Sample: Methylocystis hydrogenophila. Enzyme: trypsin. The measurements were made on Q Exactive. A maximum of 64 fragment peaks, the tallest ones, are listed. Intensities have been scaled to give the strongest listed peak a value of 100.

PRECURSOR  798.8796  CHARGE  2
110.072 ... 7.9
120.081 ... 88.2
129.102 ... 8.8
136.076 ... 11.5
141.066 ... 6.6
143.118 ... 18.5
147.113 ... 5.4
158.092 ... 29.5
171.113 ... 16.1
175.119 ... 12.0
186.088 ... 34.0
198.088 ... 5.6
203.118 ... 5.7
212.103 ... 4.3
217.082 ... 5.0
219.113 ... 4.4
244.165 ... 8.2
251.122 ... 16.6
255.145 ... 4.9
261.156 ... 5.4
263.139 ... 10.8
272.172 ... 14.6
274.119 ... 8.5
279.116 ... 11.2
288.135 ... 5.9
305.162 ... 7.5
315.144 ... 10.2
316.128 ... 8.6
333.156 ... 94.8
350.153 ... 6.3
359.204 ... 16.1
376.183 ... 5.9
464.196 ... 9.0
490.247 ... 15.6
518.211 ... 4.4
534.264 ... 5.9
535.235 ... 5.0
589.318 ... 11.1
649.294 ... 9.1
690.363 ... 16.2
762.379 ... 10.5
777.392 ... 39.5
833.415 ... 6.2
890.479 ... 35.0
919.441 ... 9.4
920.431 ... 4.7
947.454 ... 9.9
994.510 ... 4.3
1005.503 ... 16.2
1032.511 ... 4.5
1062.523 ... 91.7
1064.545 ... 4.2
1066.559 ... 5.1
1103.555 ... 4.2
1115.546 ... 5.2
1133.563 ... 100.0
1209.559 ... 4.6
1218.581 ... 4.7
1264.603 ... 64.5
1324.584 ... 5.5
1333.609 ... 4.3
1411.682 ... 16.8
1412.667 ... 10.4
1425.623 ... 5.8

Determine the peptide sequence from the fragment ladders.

Neutral precursor mass: 1595.745 Da, from m/z 798.8796 at charge 2+.

y ladder, read from the C-terminal end, beginning with water plus a proton (19.018):
y1 175.119: +156.101 = R
y2 272.172: +97.053 = P
y3 359.204: +87.032 = S
y4 490.247: +131.043 = M
y5 589.318: +99.071 = V
y6 690.363: +101.045 = T
y7 777.392: +87.029 = S
y8 890.479: +113.087 = L/I
y9 1005.503: +115.024 = D
y10 1062.523: +57.020 = G
y11 1133.563: +71.040 = A
y12 1264.603: +131.040 = M
y13 1411.682: +147.079 = F
Subtracting the last y ion from MH+: 185.07 = a gap that may be A + N, or G + Q (this step gives no order)

b series | from N-terminus | start H+ (1.007):
b2 186.088: +185.081 = a gap that may be A + N, or G + Q (this step gives no order)
b3 333.156: +147.068 = F
b4 464.196: +131.040 = M
b5 535.235: +71.039 = A

Combined: {185.081}FMAGDLSTVMSPR. These steps give only the mass of each gap. Mass does not tell L from I, so L stands for either.

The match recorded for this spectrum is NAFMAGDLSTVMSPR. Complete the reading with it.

185.081 Da is NA, whose residues add up to 185.080.
Whole peptide: calculated 1595.744 Da, measured 1595.745.

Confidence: confident
Fragment matches: 1133.563 -> y_11 | 333.156 -> b_3 | 1062.523 -> y_10 | 120.081 -> immonium F | 1264.603 -> y_12 | 777.392 -> y_7 | 890.479 -> y_8 | 186.088 -> b_2 | 158.092 -> a_2 | 1411.682 -> y_13 | 251.122 -> int. FM-28 | 690.363 -> y_6 | 1005.503 -> y_9 | 359.204 -> y_3 | 490.247 -> y_4 | 272.172 -> y_2 | 175.119 -> y_1 | 279.116 -> int. FM | 589.318 -> y_5 | 315.144 -> b_3-18 | 464.196 -> b_4 | 316.128 -> b_3-17 | 305.162 -> a_3 | 350.153 -> int. AFM | 1115.546 -> y_11-18 | 535.235 -> b_5 | 255.145 -> y_2-17 | 219.113 -> int. AF | 518.211 -> b_5-17